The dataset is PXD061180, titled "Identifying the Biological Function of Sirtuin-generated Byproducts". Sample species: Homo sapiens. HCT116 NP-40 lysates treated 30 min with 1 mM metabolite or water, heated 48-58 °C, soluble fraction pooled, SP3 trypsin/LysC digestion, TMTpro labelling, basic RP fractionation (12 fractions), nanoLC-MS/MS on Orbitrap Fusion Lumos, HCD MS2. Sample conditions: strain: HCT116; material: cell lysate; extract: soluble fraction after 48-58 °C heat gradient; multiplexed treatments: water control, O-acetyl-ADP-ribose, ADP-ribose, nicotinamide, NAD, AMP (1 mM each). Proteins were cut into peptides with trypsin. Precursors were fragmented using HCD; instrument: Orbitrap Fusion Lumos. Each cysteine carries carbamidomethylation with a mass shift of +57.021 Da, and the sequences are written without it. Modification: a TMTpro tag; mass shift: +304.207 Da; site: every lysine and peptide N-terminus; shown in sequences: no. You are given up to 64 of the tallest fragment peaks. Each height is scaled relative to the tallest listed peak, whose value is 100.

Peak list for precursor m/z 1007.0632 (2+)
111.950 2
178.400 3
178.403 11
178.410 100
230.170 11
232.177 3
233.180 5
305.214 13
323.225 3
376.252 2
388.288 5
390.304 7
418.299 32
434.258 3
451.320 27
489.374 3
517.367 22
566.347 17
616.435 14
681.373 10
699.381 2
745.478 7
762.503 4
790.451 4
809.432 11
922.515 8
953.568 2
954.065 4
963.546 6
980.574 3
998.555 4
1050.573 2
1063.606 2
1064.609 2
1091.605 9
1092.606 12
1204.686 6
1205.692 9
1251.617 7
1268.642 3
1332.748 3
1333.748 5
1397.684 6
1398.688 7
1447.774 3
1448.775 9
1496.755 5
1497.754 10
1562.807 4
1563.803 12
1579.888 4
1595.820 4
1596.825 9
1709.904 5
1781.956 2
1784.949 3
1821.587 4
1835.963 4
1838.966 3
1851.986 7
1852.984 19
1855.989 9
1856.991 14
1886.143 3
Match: LVVEW[Dioxidation]QLQDDK
Match confidence: 0.90
PTMs: dioxidation on W5; Intensity explained: 48%; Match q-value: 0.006; Species: Homo sapiens; Residues whose order the peaks leave open: none
Fragment ions: {"whole tag": 305.214, "a1": 390.304, "b1": 418.299, "y1": 451.320, "a2": 489.374, "b2": 517.367, "y2": 566.347, "b3": 616.435, "y3": 681.373, "b4": 745.478, "y4": 809.432, "y5": 922.515, "b5": 963.546, "precursor-NH3++": 998.555, "y6": 1050.573, "a6": 1063.606, "a6 M+1": 1064.609, "b6": 1091.605, "b6 M+1": 1092.606, "b7": 1204.686, "b7 M+1": 1205.692, "y7-NH3": 1251.617, "y7": 1268.642, "b8": 1332.748, "y8": 1397.684, "y8 M+1": 1398.688, "b9": 1447.774, "y9": 1496.755, "b10": 1562.807, "y10": 1595.820}